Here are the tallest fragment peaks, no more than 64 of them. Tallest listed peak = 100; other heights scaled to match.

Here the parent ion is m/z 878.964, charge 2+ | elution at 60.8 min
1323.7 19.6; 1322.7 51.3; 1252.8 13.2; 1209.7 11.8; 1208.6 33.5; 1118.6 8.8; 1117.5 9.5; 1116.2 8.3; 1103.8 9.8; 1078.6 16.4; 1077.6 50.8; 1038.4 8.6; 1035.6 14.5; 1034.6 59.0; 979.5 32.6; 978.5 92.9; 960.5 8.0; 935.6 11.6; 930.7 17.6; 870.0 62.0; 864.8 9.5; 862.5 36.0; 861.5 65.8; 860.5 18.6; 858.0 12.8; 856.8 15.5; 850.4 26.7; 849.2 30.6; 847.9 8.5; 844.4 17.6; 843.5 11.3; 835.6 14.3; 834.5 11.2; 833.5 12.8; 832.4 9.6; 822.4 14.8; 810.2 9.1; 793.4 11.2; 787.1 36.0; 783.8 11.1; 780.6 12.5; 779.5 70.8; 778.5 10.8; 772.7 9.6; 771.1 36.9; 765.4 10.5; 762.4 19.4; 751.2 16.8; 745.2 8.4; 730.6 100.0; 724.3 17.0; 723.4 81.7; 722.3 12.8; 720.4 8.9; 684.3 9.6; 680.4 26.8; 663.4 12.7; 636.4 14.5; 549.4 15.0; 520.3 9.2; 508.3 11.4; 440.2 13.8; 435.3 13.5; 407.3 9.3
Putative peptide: ALLHNMVVGVSQGFER (firm, 99%)
Elemental formula: C77H125N23O22S | Theoretical neutral mass: 1755.9090 Da | Matched intensity: 71% | Backbone bonds with an ion: 11 of 15 | Order not fixed by the main ion series: V8-G9, G13-R16
Marked peaks:
1323.7 19.6 (y12 isotope); 1322.7 51.3 (y12); 1252.8 13.2 (?); 1209.7 11.8 (y11 isotope); 1208.6 33.5 (y11); 1118.6 8.8 (?); 1117.5 9.5 (?); 1116.2 8.3 (?); 1103.8 9.8 (?); 1078.6 16.4 (y10 isotope); 1077.6 50.8 (y10); 1038.4 8.6 (?); 1035.6 14.5 (b10 isotope); 1034.6 59.0 (b10); 979.5 32.6 (y9 isotope); 978.5 92.9 (y9); 960.5 8.0 (y9-H2O); 935.6 11.6 (b9); 930.7 17.6 (?); 870.0 62.0 (p-H2O++); 864.8 9.5 (?); 862.5 36.0 (b8-NH3 isotope); 861.5 65.8 (b8-NH3); 860.5 18.6 (b8-H2O); 858.0 12.8 (?); 856.8 15.5 (?); 850.4 26.7 (?); 849.2 30.6 (?); 847.9 8.5 (?); 844.4 17.6 (?); 843.5 11.3 (y15++); 835.6 14.3 (?); 834.5 11.2 (?); 833.5 12.8 (?); 832.4 9.6 (?); 822.4 14.8 (y7); 810.2 9.1 (?); 793.4 11.2 (?); 787.1 36.0 (y14++); 783.8 11.1 (?); 780.6 12.5 (b7 isotope); 779.5 70.8 (b7); 778.5 10.8 (?); 772.7 9.6 (?); 771.1 36.9 (?); 765.4 10.5 (?); 762.4 19.4 (b7-NH3); 751.2 16.8 (?); 745.2 8.4 (?); 730.6 100.0 (y13++); 724.3 17.0 (y6 isotope); 723.4 81.7 (y6); 722.3 12.8 (?); 720.4 8.9 (?); 684.3 9.6 (?); 680.4 26.8 (b6); 663.4 12.7 (b6-NH3); 636.4 14.5 (y5); 549.4 15.0 (b5); 520.3 9.2 (?); 508.3 11.4 (y4); 440.2 13.8 (?); 435.3 13.5 (b4); 407.3 9.3 (a4)

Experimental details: The sample was taken from Acidithiobacillus caldus. Experimental condition: strain: DSM 8584; genome: GCF_000175575.2; setting: axenic continuous culture, 38 °C; medium: Mackintosh basal salt medium with 5 mM potassium tetrathionate, pH 2.0. The protein sample was treated with trypsin for digestion. MS instrument: LTQ Orbitrap Elite | fragmentation: CID. MS2 resolution: low (0.5 m/z tolerance).